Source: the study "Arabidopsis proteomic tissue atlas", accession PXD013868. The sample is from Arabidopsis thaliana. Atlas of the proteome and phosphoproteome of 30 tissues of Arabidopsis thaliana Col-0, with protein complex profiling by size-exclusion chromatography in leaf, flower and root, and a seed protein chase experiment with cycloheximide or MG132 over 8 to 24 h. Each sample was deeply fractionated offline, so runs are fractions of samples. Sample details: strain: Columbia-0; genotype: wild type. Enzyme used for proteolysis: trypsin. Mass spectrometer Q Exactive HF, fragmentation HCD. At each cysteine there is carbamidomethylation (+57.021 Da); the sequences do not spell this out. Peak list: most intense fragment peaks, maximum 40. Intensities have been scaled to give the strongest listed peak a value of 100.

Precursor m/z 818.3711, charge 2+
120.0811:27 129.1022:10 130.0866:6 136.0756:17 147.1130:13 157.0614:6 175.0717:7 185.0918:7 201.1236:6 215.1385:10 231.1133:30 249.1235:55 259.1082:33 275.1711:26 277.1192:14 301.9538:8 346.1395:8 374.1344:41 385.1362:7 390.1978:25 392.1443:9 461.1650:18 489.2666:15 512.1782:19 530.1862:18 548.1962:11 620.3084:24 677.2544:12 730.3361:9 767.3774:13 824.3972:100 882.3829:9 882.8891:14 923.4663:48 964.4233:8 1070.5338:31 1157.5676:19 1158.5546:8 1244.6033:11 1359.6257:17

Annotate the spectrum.
824.3972  y8
249.1235  a2
923.4663  y9
374.1344  b3-H2O
259.1082  b2-H2O
1070.5338  y10
120.0811  imm. F
275.1711  y3
390.1978  y4
620.3084  y6
1157.5676  y11
461.1650  b4-H2O
1359.6257  y13
489.2666  y5
277.1192  b2
767.3774  y7
147.1130  y1
1244.6033  y12
548.1962  b5-H2O
129.1022  y1-H2O
392.1443  b3
175.0717  SS internal
157.0614  SS-H2O internal
201.1236  y2-NH3
130.0866  y1-NH3

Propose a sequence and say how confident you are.
EFDSSFVGFMVDGAK, 0.99

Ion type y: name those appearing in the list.
y1, y3, y4, y5, y6, y7, y8, y9, y10, y11, y12 and y13.